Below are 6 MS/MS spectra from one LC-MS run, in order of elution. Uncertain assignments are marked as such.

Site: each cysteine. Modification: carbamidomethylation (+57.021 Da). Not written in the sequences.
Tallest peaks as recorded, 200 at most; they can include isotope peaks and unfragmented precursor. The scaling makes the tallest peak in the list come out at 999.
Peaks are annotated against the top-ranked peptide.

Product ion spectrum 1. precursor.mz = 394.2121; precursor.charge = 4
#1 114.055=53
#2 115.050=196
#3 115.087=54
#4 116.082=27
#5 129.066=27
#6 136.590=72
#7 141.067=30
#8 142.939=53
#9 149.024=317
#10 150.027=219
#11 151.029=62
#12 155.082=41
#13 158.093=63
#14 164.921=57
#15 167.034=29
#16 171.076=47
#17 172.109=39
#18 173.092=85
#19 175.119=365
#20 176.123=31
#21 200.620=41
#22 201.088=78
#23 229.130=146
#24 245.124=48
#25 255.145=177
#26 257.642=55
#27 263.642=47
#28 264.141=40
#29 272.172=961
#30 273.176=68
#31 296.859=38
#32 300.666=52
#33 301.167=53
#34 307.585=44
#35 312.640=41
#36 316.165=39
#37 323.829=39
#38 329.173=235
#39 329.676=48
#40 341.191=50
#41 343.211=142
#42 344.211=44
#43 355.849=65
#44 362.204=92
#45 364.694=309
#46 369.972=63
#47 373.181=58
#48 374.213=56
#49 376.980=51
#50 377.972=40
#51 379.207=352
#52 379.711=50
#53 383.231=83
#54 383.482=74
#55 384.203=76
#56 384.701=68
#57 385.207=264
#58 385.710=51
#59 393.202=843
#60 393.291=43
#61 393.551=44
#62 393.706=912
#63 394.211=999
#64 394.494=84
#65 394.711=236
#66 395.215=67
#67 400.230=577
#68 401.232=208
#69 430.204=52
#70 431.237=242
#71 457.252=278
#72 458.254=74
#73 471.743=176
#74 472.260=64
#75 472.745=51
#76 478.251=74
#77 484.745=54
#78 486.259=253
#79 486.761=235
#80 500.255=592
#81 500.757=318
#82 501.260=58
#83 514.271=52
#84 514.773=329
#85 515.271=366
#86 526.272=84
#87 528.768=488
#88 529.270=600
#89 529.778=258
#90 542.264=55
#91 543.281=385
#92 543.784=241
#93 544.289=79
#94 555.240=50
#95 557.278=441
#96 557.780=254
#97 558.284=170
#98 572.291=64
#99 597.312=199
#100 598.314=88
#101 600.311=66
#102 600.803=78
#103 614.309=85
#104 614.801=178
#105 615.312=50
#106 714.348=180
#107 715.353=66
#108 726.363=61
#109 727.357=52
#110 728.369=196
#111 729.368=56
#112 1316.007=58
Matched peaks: y_1 +R at 175.119 | y_2 +P at 272.172 | y_2++ at 136.590 | y_3 +A at 343.211 | y_3++ at 172.109 | y_4 +G at 400.230 | y_4++ at 200.620 | y_5 +G at 457.252 | y_5++ at 229.130 | y_13+++ at 486.259 | y_1-NH3 at 158.093 | y_2-NH3 at 255.145 | internal LRCQ at 558.284 | y_1 isotope at 176.123 | y_2 isotope at 273.176 | y_3 isotope at 344.211 | y_4 isotope at 401.232 | y_5 isotope at 458.254
Proposed peptides: {"NLTLRCQVEGGAPR via the M+3 peak": "medium"}

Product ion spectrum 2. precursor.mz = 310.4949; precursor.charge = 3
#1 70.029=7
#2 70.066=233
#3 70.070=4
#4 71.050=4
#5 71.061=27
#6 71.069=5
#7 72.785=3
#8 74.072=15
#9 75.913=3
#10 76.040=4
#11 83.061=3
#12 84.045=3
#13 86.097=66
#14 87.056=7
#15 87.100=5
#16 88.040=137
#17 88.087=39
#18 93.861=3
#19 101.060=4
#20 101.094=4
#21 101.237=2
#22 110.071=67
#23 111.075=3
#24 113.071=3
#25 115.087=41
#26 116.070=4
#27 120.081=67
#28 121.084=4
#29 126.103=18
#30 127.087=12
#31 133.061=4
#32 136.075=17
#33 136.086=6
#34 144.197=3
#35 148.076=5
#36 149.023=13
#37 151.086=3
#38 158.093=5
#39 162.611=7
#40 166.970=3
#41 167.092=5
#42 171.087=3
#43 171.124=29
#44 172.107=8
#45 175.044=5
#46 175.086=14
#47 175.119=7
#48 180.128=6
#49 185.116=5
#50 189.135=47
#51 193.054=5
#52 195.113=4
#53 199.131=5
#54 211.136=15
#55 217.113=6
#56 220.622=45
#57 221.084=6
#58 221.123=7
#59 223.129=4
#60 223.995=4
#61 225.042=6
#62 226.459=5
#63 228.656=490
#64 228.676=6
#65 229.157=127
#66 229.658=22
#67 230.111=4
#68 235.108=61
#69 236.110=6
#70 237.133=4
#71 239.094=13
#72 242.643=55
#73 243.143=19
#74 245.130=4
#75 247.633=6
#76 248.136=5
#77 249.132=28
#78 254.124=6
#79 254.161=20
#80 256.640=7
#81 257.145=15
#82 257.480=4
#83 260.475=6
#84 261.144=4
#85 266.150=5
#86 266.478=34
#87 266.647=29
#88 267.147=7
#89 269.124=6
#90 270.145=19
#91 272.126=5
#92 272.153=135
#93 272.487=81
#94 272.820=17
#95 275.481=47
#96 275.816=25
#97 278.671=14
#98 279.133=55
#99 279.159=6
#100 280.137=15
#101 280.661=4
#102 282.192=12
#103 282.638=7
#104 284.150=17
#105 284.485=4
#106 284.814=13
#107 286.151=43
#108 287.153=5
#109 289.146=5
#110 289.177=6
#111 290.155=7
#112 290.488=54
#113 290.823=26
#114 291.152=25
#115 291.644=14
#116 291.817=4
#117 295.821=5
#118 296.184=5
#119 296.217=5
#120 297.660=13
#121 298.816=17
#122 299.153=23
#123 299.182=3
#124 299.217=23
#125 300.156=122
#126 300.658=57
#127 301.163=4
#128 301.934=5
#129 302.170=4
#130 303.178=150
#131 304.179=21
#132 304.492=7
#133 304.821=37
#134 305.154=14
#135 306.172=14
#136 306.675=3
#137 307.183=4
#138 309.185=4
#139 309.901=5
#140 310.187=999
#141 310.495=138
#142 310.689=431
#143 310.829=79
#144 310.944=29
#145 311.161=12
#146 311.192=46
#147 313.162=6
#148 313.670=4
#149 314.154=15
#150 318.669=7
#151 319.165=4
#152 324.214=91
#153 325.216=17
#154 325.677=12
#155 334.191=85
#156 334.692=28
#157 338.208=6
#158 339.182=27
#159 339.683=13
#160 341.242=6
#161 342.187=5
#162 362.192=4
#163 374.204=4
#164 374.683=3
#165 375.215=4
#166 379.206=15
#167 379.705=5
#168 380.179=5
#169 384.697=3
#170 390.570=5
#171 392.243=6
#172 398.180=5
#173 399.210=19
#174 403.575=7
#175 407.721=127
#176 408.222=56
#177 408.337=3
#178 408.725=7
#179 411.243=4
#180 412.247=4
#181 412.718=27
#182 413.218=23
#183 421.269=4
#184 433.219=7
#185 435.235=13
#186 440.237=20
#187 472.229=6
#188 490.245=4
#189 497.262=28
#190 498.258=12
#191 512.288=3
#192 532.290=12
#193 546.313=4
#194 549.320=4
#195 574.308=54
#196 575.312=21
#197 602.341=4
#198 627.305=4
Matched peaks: y_1 +R[+14.0157] at 189.135 | y_2 +N at 303.178 | y_3 +H at 440.237 | y_3++ at 220.622 | y_4 +G at 497.262 | y_4++ at 249.132 | y_5++ +R[+14.0157] at 334.191 | y_5+++ at 223.129 | y_6++ +F at 407.721 | y_6+++ at 272.153 | b_3 +DFR[+14.0157] at 433.219 | b_3++ at 217.113 | b_4 +G at 490.245 | b_5 +H at 627.305 | b_5++ at 314.154 | y_1-H2O at 171.124 | y_1-NH3 at 172.107 | y_2-NH3 at 286.151 | y_5-NH3++ at 325.677 | y_6-NH3++ at 399.210 | b_4-H2O at 472.229 | a_1 at 88.040 | a_2 at 235.108 | prec-H2O+++ at 304.492 | prec-NH3+++ at 304.821 | prec+++ at 310.495 | internal FR[+14.0157]G at 375.215 | immonium N at 87.056 | immonium H at 110.071 | immonium F at 120.081 | immonium H isotope at 111.075 | immonium F isotope at 121.084 | y_3++ isotope at 221.123 | a_2 isotope at 236.110 | y_6+++ isotope at 272.487 | y_6+++ 2nd isotope at 272.820 | y_2-NH3 isotope at 287.153 | y_2 isotope at 304.179 | prec-NH3+++ isotope at 305.154 | prec+++ isotope at 310.829 | prec+++ 2nd isotope at 311.161 | y_5++ isotope at 334.692 | y_6++ isotope at 408.222 | y_6++ 2nd isotope at 408.725
Proposed peptides: {"DFR[+14.0157]GHNR[+14.0157]": "fairly high"}
Stretches of unproven order: none

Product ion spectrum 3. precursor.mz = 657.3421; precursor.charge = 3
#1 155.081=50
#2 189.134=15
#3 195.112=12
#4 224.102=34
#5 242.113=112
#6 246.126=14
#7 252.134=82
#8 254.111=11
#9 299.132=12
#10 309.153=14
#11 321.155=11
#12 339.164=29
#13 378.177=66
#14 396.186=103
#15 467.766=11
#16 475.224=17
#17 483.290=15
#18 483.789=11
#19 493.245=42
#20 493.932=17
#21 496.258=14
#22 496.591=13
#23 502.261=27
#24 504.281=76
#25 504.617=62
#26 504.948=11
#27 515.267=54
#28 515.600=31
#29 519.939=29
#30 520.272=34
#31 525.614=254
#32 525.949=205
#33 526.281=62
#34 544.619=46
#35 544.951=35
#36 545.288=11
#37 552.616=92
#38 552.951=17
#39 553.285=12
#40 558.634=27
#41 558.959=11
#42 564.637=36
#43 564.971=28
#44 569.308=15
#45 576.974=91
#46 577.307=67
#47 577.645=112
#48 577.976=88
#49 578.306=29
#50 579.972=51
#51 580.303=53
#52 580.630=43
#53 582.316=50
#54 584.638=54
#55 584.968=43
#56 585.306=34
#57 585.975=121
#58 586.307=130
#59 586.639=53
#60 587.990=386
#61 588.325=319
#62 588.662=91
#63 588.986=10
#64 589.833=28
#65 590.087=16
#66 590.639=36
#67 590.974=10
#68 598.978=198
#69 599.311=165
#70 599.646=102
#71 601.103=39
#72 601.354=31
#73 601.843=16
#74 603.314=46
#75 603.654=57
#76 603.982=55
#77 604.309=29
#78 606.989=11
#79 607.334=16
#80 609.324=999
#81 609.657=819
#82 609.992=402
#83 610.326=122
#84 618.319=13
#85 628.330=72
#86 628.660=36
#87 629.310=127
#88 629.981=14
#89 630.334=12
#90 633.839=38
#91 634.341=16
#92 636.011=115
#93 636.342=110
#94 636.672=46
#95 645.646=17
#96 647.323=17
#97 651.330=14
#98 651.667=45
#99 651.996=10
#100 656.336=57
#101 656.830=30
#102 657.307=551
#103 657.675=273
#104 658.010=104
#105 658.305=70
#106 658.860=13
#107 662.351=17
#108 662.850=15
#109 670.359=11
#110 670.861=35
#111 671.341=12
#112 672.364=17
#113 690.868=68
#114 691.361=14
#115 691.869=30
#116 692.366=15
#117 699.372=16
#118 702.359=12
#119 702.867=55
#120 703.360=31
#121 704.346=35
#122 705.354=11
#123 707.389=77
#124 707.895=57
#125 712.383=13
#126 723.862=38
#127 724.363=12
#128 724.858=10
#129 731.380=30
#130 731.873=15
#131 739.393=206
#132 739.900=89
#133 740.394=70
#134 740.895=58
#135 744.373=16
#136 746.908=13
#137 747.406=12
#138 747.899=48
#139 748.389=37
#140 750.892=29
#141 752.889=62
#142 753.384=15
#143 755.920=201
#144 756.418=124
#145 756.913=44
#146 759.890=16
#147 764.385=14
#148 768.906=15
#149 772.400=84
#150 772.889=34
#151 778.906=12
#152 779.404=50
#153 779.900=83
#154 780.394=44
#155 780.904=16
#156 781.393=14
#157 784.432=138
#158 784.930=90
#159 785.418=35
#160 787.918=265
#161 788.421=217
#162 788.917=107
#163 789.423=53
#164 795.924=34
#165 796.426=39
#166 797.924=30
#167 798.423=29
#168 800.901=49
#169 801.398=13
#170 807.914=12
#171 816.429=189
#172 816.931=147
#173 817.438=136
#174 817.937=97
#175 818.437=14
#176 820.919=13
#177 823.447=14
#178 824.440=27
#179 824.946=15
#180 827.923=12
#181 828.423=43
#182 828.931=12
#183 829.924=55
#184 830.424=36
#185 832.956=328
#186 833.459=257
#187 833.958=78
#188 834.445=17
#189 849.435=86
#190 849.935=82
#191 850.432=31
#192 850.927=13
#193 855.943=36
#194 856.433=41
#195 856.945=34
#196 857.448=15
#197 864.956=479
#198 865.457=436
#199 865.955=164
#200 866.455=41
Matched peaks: y_9++ at 483.290 | y_12++ +PGM[+15.9949] at 633.839 | y_13++ +G at 662.351 | y_14++ +G at 690.868 | y_15++ +P at 739.393 | y_16++ +P at 787.918 | y_17++ +G at 816.429 | y_18++ +P at 864.956 | y_18+++ at 576.974 | y_19+++ +P at 609.324 | y_20+++ +G at 628.330 | b_3 +SGP at 242.113 | b_4 +P at 339.164 | b_5 +G at 396.186 | b_6 +P at 493.245 | b_8 +PG at 647.323 | b_9 +G at 704.346 | y_12-CH4SO++ at 601.843 | y_15-CH4SO++ at 707.389 | y_16-CH4SO++ at 755.920 | y_16-NH3++ at 779.404 | y_17-CH4SO++ at 784.432 | y_17-NH3++ at 807.914 | y_18-CH4SO++ at 832.956 | y_18-NH3++ at 856.433 | b_3-H2O at 224.102 | b_4-H2O at 321.155 | b_5-H2O at 378.177 | b_6-H2O at 475.224 | b_8-H2O at 629.310 | prec-CH4SO+++ at 636.011 | prec-H2O+++ at 651.330 | prec-NH3+++ at 651.667 | internal GPP at 252.134 | internal GPPG at 309.153 | y_9++ isotope at 483.789 | y_18+++ isotope at 577.307 | y_18+++ 2nd isotope at 577.645 | y_18+++ 3rd isotope at 577.976 | y_19+++ isotope at 609.657 | y_19+++ 2nd isotope at 609.992 | y_19+++ 3rd isotope at 610.326 | y_20+++ isotope at 628.660 | y_12++ isotope at 634.341 | prec-CH4SO+++ isotope at 636.342 | prec-CH4SO+++ 2nd isotope at 636.672 | prec-NH3+++ isotope at 651.996 | y_13++ isotope at 662.850 | b_9 isotope at 705.354 | y_15-CH4SO++ isotope at 707.895 | y_15++ isotope at 739.900 | y_16-CH4SO++ isotope at 756.418 | y_16-NH3++ isotope at 779.900 | y_17-CH4SO++ isotope at 784.930 | y_16++ isotope at 788.421 | y_16++ 2nd isotope at 788.917 | y_16++ 3rd isotope at 789.423 | y_17++ isotope at 816.931 | y_17++ 2nd isotope at 817.438 | y_17++ 3rd isotope at 817.937 | y_18-CH4SO++ isotope at 833.459 | y_18-CH4SO++ 2nd isotope at 833.958 | y_18++ isotope at 865.457 | y_18++ 2nd isotope at 865.955 | y_18++ 3rd isotope at 866.455
Proposed peptides: {"SGPPGPPGGPGM[+15.9949]PPGGR[+28.0313]GR[+28.0313]GR": "very low"}

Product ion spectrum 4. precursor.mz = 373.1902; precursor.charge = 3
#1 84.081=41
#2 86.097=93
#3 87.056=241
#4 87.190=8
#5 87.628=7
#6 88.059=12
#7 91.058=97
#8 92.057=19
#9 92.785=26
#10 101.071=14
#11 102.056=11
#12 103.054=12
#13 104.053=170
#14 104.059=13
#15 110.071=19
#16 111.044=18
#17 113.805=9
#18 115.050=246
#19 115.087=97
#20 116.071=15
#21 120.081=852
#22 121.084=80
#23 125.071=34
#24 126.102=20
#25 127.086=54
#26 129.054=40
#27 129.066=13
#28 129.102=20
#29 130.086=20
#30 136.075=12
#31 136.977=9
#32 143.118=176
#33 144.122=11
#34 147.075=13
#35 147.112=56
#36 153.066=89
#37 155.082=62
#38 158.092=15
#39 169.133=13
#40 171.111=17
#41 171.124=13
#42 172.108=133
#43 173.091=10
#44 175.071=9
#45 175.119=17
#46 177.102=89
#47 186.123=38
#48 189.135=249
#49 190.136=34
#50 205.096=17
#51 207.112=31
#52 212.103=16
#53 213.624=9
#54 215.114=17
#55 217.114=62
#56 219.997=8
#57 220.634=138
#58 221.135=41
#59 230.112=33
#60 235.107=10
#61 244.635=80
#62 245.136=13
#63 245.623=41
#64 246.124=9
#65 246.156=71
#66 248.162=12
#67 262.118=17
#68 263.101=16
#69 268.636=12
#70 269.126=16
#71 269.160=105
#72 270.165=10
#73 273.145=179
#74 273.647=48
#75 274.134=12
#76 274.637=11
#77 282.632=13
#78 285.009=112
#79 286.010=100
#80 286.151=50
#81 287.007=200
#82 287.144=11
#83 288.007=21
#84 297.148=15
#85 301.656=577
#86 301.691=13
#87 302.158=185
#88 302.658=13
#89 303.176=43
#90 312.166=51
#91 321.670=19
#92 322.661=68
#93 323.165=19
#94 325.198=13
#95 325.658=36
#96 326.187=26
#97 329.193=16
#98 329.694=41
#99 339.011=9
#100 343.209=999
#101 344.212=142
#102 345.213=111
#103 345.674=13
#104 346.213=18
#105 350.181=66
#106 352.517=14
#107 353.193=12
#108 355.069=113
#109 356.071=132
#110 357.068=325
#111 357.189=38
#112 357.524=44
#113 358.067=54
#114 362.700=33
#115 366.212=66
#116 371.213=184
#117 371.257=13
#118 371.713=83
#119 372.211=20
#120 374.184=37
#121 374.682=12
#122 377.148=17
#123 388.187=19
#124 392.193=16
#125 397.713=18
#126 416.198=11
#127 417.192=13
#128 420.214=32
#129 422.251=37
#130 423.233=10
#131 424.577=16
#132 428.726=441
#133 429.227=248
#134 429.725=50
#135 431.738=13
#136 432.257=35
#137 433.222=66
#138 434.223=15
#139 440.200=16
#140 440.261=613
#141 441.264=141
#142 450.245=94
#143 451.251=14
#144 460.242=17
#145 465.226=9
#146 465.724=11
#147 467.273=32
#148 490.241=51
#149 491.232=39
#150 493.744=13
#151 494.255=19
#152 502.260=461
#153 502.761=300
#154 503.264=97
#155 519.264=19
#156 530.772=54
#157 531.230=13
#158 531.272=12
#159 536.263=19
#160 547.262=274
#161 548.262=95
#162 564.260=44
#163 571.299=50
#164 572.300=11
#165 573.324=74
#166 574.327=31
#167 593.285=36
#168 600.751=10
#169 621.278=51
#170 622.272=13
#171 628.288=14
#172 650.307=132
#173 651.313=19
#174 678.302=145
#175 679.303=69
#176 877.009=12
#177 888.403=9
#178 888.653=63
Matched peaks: y_1 +R[+14.0157] at 189.135 | y_2 +G at 246.156 | y_3 +P at 343.209 | y_3++ at 172.108 | y_4 +P at 440.261 | y_4++ at 220.634 | y_5 +M at 571.299 | y_5++ at 286.151 | y_6++ +R[+14.0157] at 371.213 | y_7++ +D at 428.726 | y_8++ +F at 502.260 | y_9++ +G at 530.772 | b_2 +GG at 115.050 | b_3 +F at 262.118 | b_4 +D at 377.148 | b_5 +R[+14.0157] at 547.262 | b_5++ at 274.134 | b_6 +M at 678.302 | y_1-H2O at 171.124 | y_3-H2O at 325.198 | y_3-NH3 at 326.187 | y_4-H2O at 422.251 | y_4-NH3 at 423.233 | y_6-NH3++ at 362.700 | y_7-NH3++ at 420.214 | y_8-NH3++ at 493.744 | a_2 at 87.056 | a_5 at 519.264 | a_6 at 650.307 | internal PG-CO at 127.086 | internal PG at 155.082 | internal GF-CO at 177.102 | internal GF at 205.096 | internal FD-CO at 235.107 | internal FD at 263.101 | internal DR[+14.0157]M at 417.192 | internal FDR[+14.0157] at 433.222 | internal GFDR[+14.0157] at 490.241 | internal FDR[+14.0157]M at 564.260 | immonium M at 104.053 | immonium F at 120.081 | a_2 isotope at 88.059 | immonium F isotope at 121.084 | y_1 isotope at 190.136 | y_4++ isotope at 221.135 | y_3 isotope at 344.212 | y_6++ isotope at 371.713 | y_6++ 2nd isotope at 372.211 | y_7++ isotope at 429.227 | y_7++ 2nd isotope at 429.725 | internal FDR[+14.0157] isotope at 434.223 | y_4 isotope at 441.264 | y_8++ isotope at 502.761 | y_8++ 2nd isotope at 503.264 | y_9++ isotope at 531.272 | b_5 isotope at 548.262 | y_5 isotope at 572.300 | a_6 isotope at 651.313 | b_6 isotope at 679.303
Proposed peptides: {"GGFDR[+14.0157]MPPGR[+14.0157]": "fairly high"}
Stretches of unproven order: none

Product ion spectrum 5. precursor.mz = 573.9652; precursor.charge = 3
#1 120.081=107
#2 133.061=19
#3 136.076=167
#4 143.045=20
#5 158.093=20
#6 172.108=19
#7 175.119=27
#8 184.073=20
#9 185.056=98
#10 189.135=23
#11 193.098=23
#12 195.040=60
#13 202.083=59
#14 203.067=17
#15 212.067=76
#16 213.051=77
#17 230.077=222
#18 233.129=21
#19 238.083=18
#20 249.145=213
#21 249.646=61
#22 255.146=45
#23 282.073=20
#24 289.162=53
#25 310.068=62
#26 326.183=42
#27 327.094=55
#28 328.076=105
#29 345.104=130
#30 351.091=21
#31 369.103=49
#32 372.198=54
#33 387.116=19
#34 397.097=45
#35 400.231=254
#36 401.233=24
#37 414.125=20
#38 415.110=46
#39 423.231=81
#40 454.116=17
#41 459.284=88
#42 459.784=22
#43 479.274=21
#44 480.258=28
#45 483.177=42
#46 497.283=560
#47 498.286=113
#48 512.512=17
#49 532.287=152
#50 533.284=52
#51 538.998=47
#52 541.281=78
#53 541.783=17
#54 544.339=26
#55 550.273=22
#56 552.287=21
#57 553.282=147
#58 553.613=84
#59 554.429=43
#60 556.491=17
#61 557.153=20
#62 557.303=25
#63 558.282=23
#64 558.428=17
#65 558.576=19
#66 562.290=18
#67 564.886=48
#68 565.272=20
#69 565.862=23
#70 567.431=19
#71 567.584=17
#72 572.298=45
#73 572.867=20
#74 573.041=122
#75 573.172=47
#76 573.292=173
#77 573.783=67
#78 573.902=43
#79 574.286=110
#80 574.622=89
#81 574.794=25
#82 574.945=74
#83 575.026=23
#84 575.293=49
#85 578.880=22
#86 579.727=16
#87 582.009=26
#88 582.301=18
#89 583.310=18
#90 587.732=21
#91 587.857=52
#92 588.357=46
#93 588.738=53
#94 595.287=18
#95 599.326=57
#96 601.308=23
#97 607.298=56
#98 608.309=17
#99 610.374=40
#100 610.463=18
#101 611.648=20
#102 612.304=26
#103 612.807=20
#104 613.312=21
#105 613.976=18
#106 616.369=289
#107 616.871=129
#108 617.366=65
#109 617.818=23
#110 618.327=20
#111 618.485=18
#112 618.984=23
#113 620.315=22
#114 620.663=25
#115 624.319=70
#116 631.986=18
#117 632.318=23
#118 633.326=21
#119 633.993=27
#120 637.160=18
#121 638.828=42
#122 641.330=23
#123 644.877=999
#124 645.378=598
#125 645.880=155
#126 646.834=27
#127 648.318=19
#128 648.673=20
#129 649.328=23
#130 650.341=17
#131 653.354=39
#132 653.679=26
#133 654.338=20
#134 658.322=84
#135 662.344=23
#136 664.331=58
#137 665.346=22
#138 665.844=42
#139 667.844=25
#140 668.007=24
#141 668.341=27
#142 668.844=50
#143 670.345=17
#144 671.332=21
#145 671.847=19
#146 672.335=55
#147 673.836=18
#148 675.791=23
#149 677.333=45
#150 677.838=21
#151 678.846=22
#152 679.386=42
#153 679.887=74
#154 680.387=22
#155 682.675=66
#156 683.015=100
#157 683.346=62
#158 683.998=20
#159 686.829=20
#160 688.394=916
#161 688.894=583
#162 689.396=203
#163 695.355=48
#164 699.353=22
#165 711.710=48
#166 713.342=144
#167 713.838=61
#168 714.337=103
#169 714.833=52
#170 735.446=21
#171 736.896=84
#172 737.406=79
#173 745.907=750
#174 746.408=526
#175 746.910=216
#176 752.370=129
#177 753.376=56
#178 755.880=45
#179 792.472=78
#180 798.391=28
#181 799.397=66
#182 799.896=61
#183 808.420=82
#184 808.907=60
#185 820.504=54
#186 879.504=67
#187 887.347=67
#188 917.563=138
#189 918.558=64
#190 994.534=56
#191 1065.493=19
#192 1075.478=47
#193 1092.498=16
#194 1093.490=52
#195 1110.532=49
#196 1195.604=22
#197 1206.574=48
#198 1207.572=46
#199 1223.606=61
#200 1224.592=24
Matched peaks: y_1 +R[+14.0157] at 189.135 | y_4 +PGG at 400.231 | y_5 +P at 497.283 | y_5++ at 249.145 | y_8 +PLL at 820.504 | y_9 +P at 917.563 | y_9++ at 459.284 | y_10++ +R[+14.0157] at 544.339 | y_11++ +S at 587.857 | y_12++ +G at 616.369 | y_13++ +G at 644.877 | y_14++ +S at 688.394 | y_15++ +D at 745.907 | b_2 +DN at 230.077 | b_3 +D at 345.104 | b_12 at 1223.606 | b_12++ at 612.304 | y_1-NH3 at 172.108 | y_5-NH3 at 480.258 | y_14-H2O++ at 679.386 | y_14-NH3++ at 679.887 | y_15-H2O++ at 736.896 | b_2-H2O at 212.067 | b_2-NH3 at 213.051 | b_3-H2O at 327.094 | b_3-NH3 at 328.076 | b_4-H2O at 414.125 | b_4-NH3 at 415.110 | b_11-H2O at 1092.498 | b_11-NH3 at 1093.490 | b_12-NH3 at 1206.574 | a_2 at 202.083 | a_12 at 1195.604 | internal DS-H2O at 185.056 | internal DS at 203.067 | internal GGSR[+14.0157] at 372.198 | y_5++ isotope at 249.646 | y_4 isotope at 401.233 | y_9++ isotope at 459.784 | y_5 isotope at 498.286 | y_11++ isotope at 588.357 | b_12++ isotope at 612.807 | b_12++ 2nd isotope at 613.312 | y_12++ isotope at 616.871 | y_13++ isotope at 645.378 | y_13++ 2nd isotope at 645.880 | y_14-NH3++ isotope at 680.387 | y_14++ isotope at 688.894 | y_14++ 2nd isotope at 689.396 | y_15++ isotope at 746.408 | y_15++ 2nd isotope at 746.910 | b_12-NH3 isotope at 1207.572
Proposed peptides: {"DNDSGGSR[+14.0157]PPLLPPGGR[+14.0157]": "fairly high"}
Stretches of unproven order: D1-N2, P10-L12, P14-G16

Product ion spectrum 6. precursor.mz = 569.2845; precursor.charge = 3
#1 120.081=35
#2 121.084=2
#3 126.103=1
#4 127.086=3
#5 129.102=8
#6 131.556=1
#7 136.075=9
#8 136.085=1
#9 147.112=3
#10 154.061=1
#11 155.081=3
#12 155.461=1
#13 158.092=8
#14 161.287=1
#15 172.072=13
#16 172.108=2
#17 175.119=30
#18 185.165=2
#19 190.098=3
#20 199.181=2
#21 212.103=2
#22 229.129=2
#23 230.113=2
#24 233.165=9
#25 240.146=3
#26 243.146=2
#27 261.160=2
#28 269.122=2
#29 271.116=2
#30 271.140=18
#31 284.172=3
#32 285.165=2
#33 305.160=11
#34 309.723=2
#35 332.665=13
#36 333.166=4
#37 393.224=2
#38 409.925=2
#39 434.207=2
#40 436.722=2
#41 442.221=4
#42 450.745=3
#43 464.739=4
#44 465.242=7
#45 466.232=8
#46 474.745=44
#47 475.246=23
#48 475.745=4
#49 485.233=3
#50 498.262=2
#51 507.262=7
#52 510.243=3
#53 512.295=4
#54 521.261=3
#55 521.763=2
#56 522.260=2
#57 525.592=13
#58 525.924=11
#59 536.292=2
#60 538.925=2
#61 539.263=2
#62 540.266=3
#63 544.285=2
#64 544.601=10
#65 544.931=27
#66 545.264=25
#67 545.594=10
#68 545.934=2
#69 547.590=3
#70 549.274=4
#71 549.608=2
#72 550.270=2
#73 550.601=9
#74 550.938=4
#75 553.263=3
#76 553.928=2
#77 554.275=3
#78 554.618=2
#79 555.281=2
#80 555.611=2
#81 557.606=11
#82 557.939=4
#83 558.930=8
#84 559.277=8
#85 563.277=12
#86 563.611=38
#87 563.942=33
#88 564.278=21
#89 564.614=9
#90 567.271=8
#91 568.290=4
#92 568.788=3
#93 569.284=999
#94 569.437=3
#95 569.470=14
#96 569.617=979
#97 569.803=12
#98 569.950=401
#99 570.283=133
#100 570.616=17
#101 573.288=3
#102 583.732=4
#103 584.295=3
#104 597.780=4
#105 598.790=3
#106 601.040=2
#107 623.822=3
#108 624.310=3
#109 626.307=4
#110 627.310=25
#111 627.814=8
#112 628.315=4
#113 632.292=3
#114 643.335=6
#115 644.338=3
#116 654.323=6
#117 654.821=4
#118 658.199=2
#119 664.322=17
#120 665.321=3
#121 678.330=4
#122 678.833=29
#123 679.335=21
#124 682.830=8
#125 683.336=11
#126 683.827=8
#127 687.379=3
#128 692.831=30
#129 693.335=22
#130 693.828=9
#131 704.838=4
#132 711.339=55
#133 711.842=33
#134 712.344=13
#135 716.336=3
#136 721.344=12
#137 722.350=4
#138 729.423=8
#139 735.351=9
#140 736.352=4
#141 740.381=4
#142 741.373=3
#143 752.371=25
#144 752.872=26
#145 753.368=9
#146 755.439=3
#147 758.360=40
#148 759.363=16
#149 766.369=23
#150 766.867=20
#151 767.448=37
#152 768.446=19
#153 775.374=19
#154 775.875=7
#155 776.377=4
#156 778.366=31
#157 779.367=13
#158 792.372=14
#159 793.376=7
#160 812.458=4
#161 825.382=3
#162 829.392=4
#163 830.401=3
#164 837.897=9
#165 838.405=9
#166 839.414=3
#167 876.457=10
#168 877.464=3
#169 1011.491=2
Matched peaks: y_1 +R at 175.119 | y_4 +GMF at 510.243 | y_5 +G at 567.271 | y_6 +P at 664.322 | y_6++ at 332.665 | y_7 +G at 721.344 | y_8 +G at 778.366 | y_9++ +R[+14.0157] at 474.745 | y_11++ +MD at 597.780 | y_12++ +L at 654.323 | y_13++ +G at 682.830 | y_14++ +G at 711.339 | b_3 +GGR[+14.0157] at 285.165 | b_6 +GGL at 512.295 | b_7 +M at 643.335 | b_8 +D at 758.360 | b_9++ +R[+14.0157] at 464.739 | b_14++ at 627.310 | b_15++ +M at 692.831 | b_16++ +F at 766.369 | y_1-NH3 at 158.092 | y_2-NH3 at 305.160 | y_9-NH3++ at 466.232 | b_7-NH3 at 626.307 | prec-H2O+++ at 563.277 | prec-NH3+++ at 563.611 | prec+++ at 569.284 | internal GP-CO at 127.086 | internal GP at 155.081 | internal GGP at 212.103 | internal GGPG at 269.122 | immonium F at 120.081 | immonium F isotope at 121.084 | y_6++ isotope at 333.166 | y_9++ isotope at 475.246 | y_9++ 2nd isotope at 475.745 | prec-NH3+++ isotope at 563.942 | prec-NH3+++ 2nd isotope at 564.278 | prec-NH3+++ 3rd isotope at 564.614 | prec+++ isotope at 569.617 | prec+++ 2nd isotope at 569.950 | prec+++ 3rd isotope at 570.283 | b_14++ isotope at 627.814 | b_14++ 2nd isotope at 628.315 | b_7 isotope at 644.338 | y_12++ isotope at 654.821 | y_6 isotope at 665.321 | y_13++ isotope at 683.336 | b_15++ isotope at 693.335 | y_14++ isotope at 711.842 | y_14++ 2nd isotope at 712.344 | y_7 isotope at 722.350 | b_8 isotope at 759.363 | b_16++ isotope at 766.867 | y_8 isotope at 779.367
Proposed peptides: {"GGR[+14.0157]GGLMDR[+14.0157]GGPGGMFR": "fairly high"}
Stretches of unproven order: G1-R3

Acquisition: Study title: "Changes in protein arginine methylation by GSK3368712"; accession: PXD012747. The sample was taken from Homo sapiens. The study asks how inhibiting Type I protein arginine methyltransferases with GSK3368712 changes arginine methylation in cancer cell lines. Cells were treated with DMSO, GSK3368712, the PRMT5 inhibitor GSK3203591 or both for 4 days. Methylated peptides were enriched with antibodies against monomethyl, asymmetric dimethyl and symmetric dimethyl arginine. For digestion, trypsin was used. Fragmentation was done with HCD.